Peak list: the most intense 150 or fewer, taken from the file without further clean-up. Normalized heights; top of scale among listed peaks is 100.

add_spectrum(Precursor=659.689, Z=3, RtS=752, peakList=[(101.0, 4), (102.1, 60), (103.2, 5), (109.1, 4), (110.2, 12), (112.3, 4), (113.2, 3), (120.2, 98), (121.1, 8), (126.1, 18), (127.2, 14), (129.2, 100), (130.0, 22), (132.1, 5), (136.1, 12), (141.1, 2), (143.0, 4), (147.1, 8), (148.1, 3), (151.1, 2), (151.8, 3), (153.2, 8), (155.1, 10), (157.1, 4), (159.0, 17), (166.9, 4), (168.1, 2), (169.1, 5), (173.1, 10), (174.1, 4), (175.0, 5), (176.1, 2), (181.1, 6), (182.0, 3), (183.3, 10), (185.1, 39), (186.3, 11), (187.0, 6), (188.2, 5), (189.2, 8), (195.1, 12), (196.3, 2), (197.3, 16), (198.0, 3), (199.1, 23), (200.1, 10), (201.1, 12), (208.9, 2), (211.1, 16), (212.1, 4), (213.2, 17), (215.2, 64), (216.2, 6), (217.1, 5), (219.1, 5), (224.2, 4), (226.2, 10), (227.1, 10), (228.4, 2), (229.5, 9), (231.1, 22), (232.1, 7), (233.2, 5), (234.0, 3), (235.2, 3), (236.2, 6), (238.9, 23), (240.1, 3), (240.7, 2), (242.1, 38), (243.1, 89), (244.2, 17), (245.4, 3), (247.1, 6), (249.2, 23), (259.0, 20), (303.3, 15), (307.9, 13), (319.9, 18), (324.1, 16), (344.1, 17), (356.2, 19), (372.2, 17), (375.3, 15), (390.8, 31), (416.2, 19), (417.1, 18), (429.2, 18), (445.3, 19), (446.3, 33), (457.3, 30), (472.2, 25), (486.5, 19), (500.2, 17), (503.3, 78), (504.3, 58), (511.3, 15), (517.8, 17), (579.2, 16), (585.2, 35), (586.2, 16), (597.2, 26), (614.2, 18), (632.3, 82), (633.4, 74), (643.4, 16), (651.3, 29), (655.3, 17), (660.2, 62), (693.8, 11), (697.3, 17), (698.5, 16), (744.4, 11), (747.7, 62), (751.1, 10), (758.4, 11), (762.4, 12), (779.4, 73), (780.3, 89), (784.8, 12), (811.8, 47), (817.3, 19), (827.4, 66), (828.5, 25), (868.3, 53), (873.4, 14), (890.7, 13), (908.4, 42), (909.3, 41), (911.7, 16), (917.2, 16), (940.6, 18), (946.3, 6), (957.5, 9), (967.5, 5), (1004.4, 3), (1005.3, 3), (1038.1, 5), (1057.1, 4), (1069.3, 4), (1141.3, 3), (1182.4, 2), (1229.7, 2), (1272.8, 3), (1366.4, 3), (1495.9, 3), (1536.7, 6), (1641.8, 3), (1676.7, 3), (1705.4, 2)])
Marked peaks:
- 120.2: imm F
- 129.2: y1-H2O
- 147.1: y1
- 215.2: a2
- 243.1: b2
- 303.3: y2
- 356.2: b3
- 416.2: y3
- 503.3: y4
- 597.2: b5
- 632.3: y5
- 747.7: y12²⁺
- 762.4: y6-NH3
- 779.4: y6
- 811.8: y13²⁺
- 827.4: b7
- 828.5: b7 iso1
- 868.3: y14²⁺
- 908.4: y7
- 940.6: b8
Peptide matches:
* LELKLDDIEEFESIRK	99%
Mods: none
Intensity explained: 36%
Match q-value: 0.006
Precursor neutral mass: 1976.045 Da

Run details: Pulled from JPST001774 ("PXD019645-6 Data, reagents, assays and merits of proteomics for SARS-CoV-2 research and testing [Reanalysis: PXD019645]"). Cleaved with trypsin. Recorded on Orbitrap Fusion Lumos. Fragments were measured at unit resolution, so match them within 0.5 m/z.